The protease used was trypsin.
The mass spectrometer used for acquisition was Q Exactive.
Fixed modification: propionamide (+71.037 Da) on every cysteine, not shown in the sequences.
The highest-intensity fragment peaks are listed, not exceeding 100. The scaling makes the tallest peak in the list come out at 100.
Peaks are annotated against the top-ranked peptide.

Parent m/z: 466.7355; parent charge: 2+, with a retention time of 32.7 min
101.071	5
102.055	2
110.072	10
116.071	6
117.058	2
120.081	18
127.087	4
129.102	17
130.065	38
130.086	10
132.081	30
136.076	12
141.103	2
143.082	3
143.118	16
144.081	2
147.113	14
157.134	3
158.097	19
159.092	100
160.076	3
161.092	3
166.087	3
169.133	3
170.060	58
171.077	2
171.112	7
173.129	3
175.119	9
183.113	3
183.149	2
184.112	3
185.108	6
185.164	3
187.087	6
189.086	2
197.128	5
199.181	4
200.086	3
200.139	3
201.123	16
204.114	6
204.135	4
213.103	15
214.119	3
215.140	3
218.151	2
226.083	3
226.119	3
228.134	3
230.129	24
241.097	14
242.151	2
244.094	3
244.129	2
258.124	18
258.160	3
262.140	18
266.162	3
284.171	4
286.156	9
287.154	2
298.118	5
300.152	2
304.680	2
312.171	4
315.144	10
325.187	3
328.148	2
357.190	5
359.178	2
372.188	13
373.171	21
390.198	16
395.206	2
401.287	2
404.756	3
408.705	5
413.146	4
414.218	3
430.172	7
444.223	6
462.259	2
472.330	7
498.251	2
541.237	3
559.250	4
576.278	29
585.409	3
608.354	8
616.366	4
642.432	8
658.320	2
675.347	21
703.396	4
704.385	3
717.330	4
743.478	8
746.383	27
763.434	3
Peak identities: Imm-Q (101.071), y1-H2O (129.102), y1-NH3 (130.086), y1 (147.113), Imm-W (159.092), a2 (230.129), y2-H2O (244.129), b2 (258.124), y2 (262.140), b3 (357.190), y3-H2O (372.188), y3-NH3 (373.171), y3 (390.198), int. WQD (430.172), y4-NH3 (559.250), y4 (576.278), y5-NH3 (658.320), y5 (675.347), y6 (746.383)
Peptide candidates:
1) WAVWQDK (prob. 0.99)
Elemental formula: C45H61N11O11
Mass error: +1.3 ppm
Intensity explained: 41%
Neutral mass: 931.456 Da